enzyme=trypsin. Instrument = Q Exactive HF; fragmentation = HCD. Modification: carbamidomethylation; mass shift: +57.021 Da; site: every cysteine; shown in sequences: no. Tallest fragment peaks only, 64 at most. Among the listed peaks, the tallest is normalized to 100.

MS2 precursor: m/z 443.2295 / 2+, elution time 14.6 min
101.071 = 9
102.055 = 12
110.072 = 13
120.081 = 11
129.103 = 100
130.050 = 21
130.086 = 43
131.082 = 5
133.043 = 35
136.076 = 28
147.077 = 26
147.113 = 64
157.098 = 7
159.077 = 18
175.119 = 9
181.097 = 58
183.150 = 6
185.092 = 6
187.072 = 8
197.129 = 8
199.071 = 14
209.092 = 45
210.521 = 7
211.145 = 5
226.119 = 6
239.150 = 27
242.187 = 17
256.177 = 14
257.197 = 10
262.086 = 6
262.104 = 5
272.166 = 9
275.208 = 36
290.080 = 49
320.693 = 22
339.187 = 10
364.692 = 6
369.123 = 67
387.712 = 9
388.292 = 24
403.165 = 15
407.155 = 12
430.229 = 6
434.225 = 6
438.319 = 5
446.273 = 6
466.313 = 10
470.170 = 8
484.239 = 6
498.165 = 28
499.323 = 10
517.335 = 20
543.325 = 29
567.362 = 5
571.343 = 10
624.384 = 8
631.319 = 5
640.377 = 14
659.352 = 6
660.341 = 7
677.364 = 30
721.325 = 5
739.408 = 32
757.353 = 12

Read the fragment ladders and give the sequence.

Precursor at m/z 443.2295 and 2+, hence neutral mass 884.444 Da.

y series, reading in from the C-terminus, initial value water plus a proton (19.018):
y1 147.113: +128.095 = K
y2 275.208: +128.095 = K
y3 388.292: +113.084 = L/I
y4 517.335: +129.043 = E
y5 677.364: +160.029 = C(+57.02)
Going from the last y ion to the whole peptide (MH+): 208.09 = a mass that would fit A + H

b ladder (N-terminus first), start = proton (1.007):
b2 209.092: +208.085 = a mass that would fit A + H
b3 369.123: +160.031 = C(+57.02)
b4 498.165: +129.042 = E
From the final b ion to the whole peptide (MH+ minus water): 369.28 = residues not identified by this step

Sequence with mass gaps: [208.085 Da]CELKK. Mass does not tell L from I, so L stands for either.

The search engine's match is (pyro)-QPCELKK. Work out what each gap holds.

(pyro)-QP weighs 208.085, for the gap of 208.085.
Total: 884.443 Da calculated, 884.444 Da from the precursor.

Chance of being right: 0.99
Labelled peaks: 129.103 is y1-H2O; 369.123 is b3; 147.113 is y1; 181.097 is a2; 209.092 is b2; 130.086 is y1-NH3; 275.208 is y2; 133.043 is C(cam) immonium; 677.364 is y5; 498.165 is b4; 388.292 is y3; 517.335 is y4; 403.165 is int(CEL); 102.055 is E immonium; 499.323 is y4-H2O; 339.187 is y5^2+; 257.197 is y2-H2O; 101.071 is Q immonium; 387.712 is y6^2+; 470.170 is a4; 660.341 is y5-NH3; 434.225 is prec-H2O^2+; 659.352 is y5-H2O